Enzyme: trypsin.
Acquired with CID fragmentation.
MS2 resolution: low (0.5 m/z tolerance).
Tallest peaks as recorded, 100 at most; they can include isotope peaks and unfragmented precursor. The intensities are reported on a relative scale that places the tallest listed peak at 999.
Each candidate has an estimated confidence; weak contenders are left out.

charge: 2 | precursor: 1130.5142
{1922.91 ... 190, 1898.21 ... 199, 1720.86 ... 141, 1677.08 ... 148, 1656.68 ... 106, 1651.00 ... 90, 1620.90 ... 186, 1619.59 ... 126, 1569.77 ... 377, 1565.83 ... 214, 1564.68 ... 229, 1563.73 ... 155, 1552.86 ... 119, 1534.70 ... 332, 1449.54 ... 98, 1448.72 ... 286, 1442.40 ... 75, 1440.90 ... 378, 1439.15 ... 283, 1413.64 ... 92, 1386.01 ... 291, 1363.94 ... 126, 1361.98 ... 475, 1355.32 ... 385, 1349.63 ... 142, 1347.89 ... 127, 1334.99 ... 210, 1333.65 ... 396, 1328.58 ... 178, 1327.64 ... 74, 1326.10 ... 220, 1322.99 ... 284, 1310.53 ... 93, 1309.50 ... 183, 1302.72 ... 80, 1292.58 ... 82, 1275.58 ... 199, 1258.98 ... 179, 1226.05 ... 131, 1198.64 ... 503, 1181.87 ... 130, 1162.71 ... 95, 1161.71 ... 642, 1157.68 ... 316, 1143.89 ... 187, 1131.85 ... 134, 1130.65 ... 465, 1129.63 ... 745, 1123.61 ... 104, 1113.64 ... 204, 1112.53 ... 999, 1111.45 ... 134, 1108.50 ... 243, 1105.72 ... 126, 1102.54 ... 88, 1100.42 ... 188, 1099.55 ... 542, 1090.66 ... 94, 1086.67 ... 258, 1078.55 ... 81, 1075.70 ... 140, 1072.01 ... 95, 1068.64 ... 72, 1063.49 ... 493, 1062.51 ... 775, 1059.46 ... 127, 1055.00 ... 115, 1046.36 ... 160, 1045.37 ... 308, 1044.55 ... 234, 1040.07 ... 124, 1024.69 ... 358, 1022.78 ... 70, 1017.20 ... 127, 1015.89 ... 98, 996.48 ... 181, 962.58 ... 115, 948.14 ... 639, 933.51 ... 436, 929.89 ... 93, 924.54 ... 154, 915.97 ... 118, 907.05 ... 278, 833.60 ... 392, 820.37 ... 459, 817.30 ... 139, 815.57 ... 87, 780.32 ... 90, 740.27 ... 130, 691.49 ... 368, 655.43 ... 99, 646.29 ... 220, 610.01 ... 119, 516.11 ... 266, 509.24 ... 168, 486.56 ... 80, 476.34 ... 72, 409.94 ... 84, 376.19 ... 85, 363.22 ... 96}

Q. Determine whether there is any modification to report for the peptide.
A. Yes - oxidation on M5.

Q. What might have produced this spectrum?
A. YSDPM[+15.9949]SDSSLVELESQISEK, probability 0.99

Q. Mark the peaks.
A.
  363.22 y3
  476.34 y4
  691.49 y6
  820.37 y7
  933.51 y8
  1062.51 y9
  1161.71 y10
  1361.98 y12
  1448.72 y13
  1563.73 y14
  1651.00 y15
  948.14 y17^2
  1099.55 b10
  1198.64 b11
  1327.64 b12
  1440.90 b13
  1569.77 b14
  1656.68 b15
  1044.55 y9-H2O
  1309.50 b12-H2O
  1063.49 y9+i
  1100.42 b10+i
  1162.71 y10+i
  1310.53 b12-H2O+i
  1449.54 y13+i

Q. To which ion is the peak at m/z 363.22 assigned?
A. You are looking at y3 at m/z 363.22, which corresponds to the last 3 residues (SEK), charge 1+.